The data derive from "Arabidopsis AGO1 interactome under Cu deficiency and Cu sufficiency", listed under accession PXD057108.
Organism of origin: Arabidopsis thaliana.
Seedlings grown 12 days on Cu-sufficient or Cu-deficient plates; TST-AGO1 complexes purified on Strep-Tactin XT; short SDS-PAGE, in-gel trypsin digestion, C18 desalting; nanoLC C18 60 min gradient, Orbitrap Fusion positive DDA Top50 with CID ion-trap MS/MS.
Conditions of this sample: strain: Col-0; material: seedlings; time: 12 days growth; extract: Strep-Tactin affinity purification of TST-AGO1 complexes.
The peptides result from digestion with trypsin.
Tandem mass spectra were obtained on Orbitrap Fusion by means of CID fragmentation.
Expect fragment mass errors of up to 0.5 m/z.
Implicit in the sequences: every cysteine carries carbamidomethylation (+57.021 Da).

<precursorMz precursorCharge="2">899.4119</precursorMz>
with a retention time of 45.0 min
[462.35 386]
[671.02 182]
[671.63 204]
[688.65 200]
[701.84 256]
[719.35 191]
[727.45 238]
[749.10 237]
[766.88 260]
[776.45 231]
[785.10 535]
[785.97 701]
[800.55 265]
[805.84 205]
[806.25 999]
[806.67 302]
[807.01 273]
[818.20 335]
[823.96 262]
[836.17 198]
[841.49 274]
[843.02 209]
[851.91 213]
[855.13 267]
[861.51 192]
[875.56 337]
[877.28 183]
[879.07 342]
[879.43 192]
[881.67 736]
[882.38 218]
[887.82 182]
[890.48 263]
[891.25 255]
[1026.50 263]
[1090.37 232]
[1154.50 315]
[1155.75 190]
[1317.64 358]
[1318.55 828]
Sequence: unidentified